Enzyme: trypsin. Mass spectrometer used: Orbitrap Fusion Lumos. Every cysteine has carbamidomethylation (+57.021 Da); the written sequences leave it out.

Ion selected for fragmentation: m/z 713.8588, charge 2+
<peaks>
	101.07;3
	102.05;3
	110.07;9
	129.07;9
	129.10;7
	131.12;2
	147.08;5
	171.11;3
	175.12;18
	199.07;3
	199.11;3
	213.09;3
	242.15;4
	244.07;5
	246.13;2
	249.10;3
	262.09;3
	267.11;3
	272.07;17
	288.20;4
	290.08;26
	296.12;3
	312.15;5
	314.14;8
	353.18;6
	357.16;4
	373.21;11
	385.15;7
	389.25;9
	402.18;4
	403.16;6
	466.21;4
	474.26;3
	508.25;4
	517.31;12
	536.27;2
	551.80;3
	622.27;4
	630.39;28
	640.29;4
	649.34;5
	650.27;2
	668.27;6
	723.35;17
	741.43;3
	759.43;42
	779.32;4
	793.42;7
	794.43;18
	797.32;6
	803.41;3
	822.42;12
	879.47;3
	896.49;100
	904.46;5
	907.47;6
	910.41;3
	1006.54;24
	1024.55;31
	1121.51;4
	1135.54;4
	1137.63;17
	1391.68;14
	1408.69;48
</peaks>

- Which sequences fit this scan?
  ECLQHELQTIR
Confidence: 99%
Could also be: n/a

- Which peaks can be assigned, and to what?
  [(175.12, "y1+"), (288.20, "y2+"), (389.25, "y3+"), (517.31, "y4+"), (630.39, "y5+"), (759.43, "y6+"), (896.49, "y7+"), (1024.55, "y8+"), (1137.63, "y9+"), (649.34, "y10++"), (290.08, "b2+"), (403.16, "b3+"), (797.32, "b6+"), (910.41, "b7+"), (741.43, "y6-H2O+"), (879.47, "y7-NH3+"), (1006.54, "y8-H2O+"), (272.07, "b2-H2O+"), (385.15, "b3-H2O+"), (650.27, "b5-H2O+"), (1121.51, "b9-H2O+"), (102.05, "a1+"), (262.09, "a2+"), (242.15, "internal LQ"), (249.10, "internal HE-H2O"), (267.11, "internal HE"), (402.18, "internal CLQ"), (508.25, "internal LQHE"), (101.07, "immonium Q"), (110.07, "immonium H")]

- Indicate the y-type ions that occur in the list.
  y1, y2, y3, y4, y5, y6, y7, y8, y9 and y10.

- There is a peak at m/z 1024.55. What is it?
  m/z 1024.55 represents y8+, namely the last 8 residues (QHELQTIR), charge 1+.